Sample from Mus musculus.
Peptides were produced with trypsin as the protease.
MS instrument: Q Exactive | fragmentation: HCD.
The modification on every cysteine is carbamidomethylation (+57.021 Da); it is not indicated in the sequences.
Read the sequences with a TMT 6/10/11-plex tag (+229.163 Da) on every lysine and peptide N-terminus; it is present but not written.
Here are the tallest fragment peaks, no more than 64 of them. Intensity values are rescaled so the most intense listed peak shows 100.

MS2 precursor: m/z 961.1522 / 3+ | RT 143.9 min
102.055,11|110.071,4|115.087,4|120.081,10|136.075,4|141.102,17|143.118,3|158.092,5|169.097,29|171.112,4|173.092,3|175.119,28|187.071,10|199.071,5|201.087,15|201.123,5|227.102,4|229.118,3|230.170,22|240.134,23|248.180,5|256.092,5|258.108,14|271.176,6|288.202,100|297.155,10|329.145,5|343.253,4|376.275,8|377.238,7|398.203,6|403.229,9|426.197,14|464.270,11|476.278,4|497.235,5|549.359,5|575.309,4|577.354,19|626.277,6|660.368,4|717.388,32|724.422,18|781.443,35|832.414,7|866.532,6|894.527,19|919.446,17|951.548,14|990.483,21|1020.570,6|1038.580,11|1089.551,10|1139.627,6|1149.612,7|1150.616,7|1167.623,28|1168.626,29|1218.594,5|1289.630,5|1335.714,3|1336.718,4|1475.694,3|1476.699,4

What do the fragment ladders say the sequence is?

The precursor ion (m/z 961.1522, charge 3+) has a neutral mass of 2880.435 Da.

From the C-terminus, the y series, with water plus one proton (19.018) as its origin:
y1 175.119: +156.101 = R
y2 288.202: +113.083 = L/I
y3 403.229: +115.027 = D
y? 660.368: +257.139 = a gap that could be R + T
y? 717.388: +57.020 = G
y? 832.414: +115.026 = D
y? 919.446: +87.032 = S
y? 990.483: +71.037 = A
y? 1089.551: +99.068 = V
y? 1218.594: +129.043 = E
y? 1289.630: +71.036 = A
y? 1475.694: +186.064 = a gap that could be W, or A + D, or E + G
Final y -> MH+: 1405.75 = residues not identified by this step

Beginning at a proton (1.007), read the b ions from the N-terminus:
b1 377.238: +376.231 = F with the terminal +229.16
b2 464.270: +87.032 = S
b3 577.354: +113.084 = L/I
b4 724.422: +147.068 = F
b5 781.443: +57.021 = G
b6 894.527: +113.084 = L/I
b7 951.548: +57.021 = G
b8 1038.580: +87.032 = S
b9 1167.623: +129.043 = E
b11 1335.714: +168.091 = a gap that could be A + P

Given the precursor mass, the b ion at 1335.714 and the y ion at 1475.694 break bonds that are 71.04 apart: A

The steps fix FSLFGLGSE[gap 168.091]A[gap 186.064]AEVASDG[gap 257.139]DLR, where a mass stands for residues that they leave open. Read L as L or I.

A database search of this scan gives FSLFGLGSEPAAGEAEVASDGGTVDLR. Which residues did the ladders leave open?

PA accounts for the 168.091 gap (calc. 168.090).
GE accounts for the 186.064 gap (calc. 186.064).
GTV accounts for the 257.139 gap (calc. 257.138).
The whole peptide comes to 2880.434 Da, against 2880.435 measured.

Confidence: very high
Annotated peaks:
y1: 175.119
y2: 288.202
y3: 403.229
y6: 660.368
y7: 717.388
y8: 832.414
y9: 919.446
y10: 990.483
y11: 1089.551
y12: 1218.594
y13: 1289.630
y15: 1475.694
b1: 377.238
b2: 464.270
b3: 577.354
b4: 724.422
b5: 781.443
b6: 894.527
b7: 951.548
b8: 1038.580
b9: 1167.623
b11: 1335.714
y1-NH3: 158.092
y2-NH3: 271.176
b8-H2O: 1020.570
b9-H2O: 1149.612
a3: 549.359
a6: 866.532
a9: 1139.627
internal PA-CO: 141.102
internal GL-CO: 143.118
internal PA: 169.097
internal GL: 171.112
internal EA-CO: 173.092
internal GE: 187.071
internal EA: 201.087
internal SL: 201.123
internal EP: 227.102
internal EV: 229.118
internal PAA: 240.134
internal AGE: 258.108
internal PAAG: 297.155
internal AAGE: 329.145
internal PAAGE: 426.197
internal PAAGEA: 497.235
imm. E: 102.055
imm. F: 120.081
intact tag: 230.170
b9-H2O iso1: 1150.616
b9 iso1: 1168.626
b11 iso1: 1336.718
y15 iso1: 1476.699